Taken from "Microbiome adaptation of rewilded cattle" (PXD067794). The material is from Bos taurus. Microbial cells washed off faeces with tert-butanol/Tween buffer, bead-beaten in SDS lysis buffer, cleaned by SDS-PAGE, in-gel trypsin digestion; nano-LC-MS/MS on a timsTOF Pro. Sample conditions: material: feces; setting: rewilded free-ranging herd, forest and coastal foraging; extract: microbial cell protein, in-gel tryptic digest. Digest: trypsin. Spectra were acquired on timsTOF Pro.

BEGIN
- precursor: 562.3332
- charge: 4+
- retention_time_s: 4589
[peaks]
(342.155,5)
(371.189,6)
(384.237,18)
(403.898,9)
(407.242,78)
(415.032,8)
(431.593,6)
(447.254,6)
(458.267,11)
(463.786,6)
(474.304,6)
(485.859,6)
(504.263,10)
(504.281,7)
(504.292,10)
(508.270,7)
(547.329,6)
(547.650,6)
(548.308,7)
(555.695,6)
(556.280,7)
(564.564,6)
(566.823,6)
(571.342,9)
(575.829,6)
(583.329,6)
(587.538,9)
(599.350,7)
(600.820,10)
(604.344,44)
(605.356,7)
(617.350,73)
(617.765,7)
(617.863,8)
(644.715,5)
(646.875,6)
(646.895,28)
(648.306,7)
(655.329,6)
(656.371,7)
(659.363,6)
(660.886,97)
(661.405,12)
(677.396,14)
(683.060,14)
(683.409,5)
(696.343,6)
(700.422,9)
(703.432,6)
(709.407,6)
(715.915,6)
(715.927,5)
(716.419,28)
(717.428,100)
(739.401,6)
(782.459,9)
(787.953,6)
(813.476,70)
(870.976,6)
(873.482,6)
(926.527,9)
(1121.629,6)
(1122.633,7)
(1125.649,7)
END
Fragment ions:
504.263,y4
617.350,y5
716.419,y6
813.476,y7
407.242,y7^2+
463.786,y8^2+
683.060,y18^3+
575.829,b10^2+
604.344,b11^2+
660.886,b12^2+
717.428,b13^2+
599.350,y5-18
566.823,b10-18^2+
Possible sequences:
1. AKPVLEDLRQGLLPVLES(fo)LK: 0.35
Measured neutral mass: 2245.304 Da